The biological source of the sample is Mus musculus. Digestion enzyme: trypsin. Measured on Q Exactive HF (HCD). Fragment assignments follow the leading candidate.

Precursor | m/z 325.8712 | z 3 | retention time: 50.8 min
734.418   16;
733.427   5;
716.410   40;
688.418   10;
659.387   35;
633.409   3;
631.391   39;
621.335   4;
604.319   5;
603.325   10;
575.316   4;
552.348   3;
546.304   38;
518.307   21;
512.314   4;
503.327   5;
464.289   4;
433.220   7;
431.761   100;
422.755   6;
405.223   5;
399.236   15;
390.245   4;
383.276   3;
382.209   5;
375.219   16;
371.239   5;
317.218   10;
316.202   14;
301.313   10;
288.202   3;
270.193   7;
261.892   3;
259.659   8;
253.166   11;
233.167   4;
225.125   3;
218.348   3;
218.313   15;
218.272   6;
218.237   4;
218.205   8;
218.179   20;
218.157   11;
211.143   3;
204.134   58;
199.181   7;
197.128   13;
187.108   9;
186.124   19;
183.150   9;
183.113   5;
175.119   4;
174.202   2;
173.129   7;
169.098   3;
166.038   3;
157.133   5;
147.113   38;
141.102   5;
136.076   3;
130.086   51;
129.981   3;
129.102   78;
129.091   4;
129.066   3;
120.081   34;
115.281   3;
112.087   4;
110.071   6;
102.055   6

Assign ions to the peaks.
m/z 102.055: immonium E
m/z 112.087: immonium R-NH3
m/z 120.081: immonium F
m/z 129.102: y1-H2O+
m/z 130.086: y1-NH3+
m/z 147.113: y1+
m/z 186.124: y2-H2O+
m/z 187.108: y2-NH3+
m/z 199.181: a2+
m/z 204.134: y2+
m/z 270.193: internal-LR
m/z 317.218: y3+
m/z 375.219: y6++
m/z 383.276: b3+
m/z 399.236: internal-LRE
m/z 422.755: y7-H2O++
m/z 431.761: y7++
m/z 433.220: internal-REF
m/z 464.289: y4+
m/z 512.314: b4+
m/z 546.304: internal-LREF
m/z 575.316: y5-H2O+
m/z 631.391: a5+
m/z 659.387: b5+

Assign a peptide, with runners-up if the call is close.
{"ILREFLGK": "near certain, 99%"}

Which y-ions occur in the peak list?
y1, y2, y3, y4, y6 and y7.